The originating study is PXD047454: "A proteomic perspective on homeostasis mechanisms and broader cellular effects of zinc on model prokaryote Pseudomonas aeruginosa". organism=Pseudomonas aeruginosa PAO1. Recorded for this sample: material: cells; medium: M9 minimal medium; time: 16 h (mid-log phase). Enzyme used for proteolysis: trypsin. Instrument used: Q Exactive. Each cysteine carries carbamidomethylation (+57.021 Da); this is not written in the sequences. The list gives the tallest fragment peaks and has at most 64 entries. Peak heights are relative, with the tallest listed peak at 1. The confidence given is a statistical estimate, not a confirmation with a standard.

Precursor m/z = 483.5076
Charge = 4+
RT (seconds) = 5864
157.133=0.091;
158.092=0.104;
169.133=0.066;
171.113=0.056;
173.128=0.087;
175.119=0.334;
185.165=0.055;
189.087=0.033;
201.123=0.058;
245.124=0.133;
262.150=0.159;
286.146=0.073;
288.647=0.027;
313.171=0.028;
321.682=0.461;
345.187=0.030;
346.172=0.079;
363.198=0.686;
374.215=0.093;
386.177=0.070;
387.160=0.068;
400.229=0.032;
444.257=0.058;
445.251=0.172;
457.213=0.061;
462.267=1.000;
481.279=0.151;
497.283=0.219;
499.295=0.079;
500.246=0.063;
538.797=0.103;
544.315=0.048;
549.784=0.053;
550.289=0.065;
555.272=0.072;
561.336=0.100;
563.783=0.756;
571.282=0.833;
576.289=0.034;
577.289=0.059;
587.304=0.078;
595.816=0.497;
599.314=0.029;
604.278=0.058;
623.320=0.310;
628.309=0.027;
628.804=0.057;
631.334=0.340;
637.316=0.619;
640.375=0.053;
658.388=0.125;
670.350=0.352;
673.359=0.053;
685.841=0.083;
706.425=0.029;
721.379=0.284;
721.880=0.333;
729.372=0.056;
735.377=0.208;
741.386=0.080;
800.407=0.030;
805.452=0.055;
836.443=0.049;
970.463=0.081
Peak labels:
175.119,y1
262.150,y2
363.198,y3
462.267,y4
561.336,y5
658.388,y6
805.452,y7
481.279,y8 2+
538.797,y9 2+
595.816,y10 2+
631.334,y11 2+
571.282,b5
286.146,b5 2+
670.350,b6
741.386,b7
970.463,b9
563.783,b10 2+
637.316,b11 2+
685.841,b12 2+
735.377,b13 2+
158.092,y1-NH3
245.124,y2-NH3
345.187,y3-H2O
346.172,y3-NH3
444.257,y4-H2O
640.375,y6-H2O
587.304,y10-NH3 2+
729.372,y13-H2O 2+
555.272,b10-NH3 2+
628.309,b11-H2O 2+
628.804,b11-NH3 2+
157.133,a2
171.113,internal-VA
173.128,internal-VT-CO
189.087,internal-TS
201.123,internal-VT
386.177,internal-NDR
387.160,internal-RDD
457.213,internal-ANDR
500.246,internal-LRDD
Leading candidate: ALRDDVANDRFPVVTSR
Posterior probability: 0.99
Mods: none; Monoisotopic mass: 1930.0021 Da; Explained intensity: 75%; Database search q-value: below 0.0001; Protein match: Multidrug efflux outer membrane protein OprN (oprN, Q9I0Y7); Location: 94-110; Protein's organism: Pseudomonas aeruginosa; Measured neutral mass: 1930.001 Da; Residues whose order the peaks leave open: A1-D5